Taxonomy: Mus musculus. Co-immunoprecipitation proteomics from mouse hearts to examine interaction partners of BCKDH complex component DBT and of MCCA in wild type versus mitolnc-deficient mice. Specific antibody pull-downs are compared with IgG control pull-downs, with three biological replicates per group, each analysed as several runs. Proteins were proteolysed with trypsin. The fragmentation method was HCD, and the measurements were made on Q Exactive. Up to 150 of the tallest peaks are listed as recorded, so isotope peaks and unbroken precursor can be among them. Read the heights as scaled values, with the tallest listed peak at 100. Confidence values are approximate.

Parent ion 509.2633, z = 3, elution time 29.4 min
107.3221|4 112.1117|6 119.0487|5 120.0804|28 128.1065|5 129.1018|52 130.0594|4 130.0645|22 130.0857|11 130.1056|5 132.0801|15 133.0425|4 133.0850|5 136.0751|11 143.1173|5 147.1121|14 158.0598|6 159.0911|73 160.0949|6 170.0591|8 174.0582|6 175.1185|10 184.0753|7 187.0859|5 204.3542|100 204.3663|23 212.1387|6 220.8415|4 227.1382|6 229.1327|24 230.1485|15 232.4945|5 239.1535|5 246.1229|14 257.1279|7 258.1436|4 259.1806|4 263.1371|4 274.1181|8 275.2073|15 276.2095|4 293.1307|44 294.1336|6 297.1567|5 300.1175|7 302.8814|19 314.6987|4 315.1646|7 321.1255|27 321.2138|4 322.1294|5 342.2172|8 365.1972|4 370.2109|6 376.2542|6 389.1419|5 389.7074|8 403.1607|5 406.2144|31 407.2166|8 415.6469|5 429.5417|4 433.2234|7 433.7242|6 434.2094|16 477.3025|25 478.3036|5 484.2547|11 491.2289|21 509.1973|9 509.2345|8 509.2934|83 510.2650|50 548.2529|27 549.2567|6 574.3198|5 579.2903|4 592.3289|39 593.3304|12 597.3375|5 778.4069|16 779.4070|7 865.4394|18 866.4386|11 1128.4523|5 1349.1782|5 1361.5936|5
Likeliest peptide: [Delta:H(2)C(2)]-M[Oxidation]FIGGLSWDTTKK, probability 0.90
Modified residues: an acetaldehyde adduct on the N-terminus and oxidation on M1 | Calculated monoisotopic mass: 1524.7647 Da | Error: +2.2 ppm | Explained intensity: 55% | Bonds covered: 12 of 12 | Species: Mus musculus | Neutral mass: 1524.768 Da
Identified fragments:
  147.11 y1
  275.21 y2
  376.25 y3
  477.30 y4
  239.15 y4++
  592.33 y5
  778.41 y6
  389.71 y6++
  865.44 y7
  433.22 y7++
  174.06 b1
  321.13 b2
  434.21 b3
  491.23 b4
  548.25 b5
  129.10 y1-H2O
  130.09 y1-NH3
  230.15 y4-H2O++
  574.32 y5-H2O
  257.13 b2-CH4SO
  370.21 b3-CH4SO
  484.25 b5-CH4SO
  597.34 b6-CH4SO
  293.13 a2
  406.21 a3
  246.12 internal-SW-CO
  258.14 internal-GLS
  274.12 internal-SW
  315.16 internal-GGLS
  389.14 internal-SWD
  403.16 internal-WDT
  120.08 imm F
  159.09 imm W
  160.09 imm W isotope
  276.21 y2 isotope
  294.13 a2 isotope
  322.13 b2 isotope
  407.22 a3 isotope
  433.72 y7++ isotope
  478.30 y4 isotope
  549.26 b5 isotope
  593.33 y5 isotope
  779.41 y6 isotope
  866.44 y7 isotope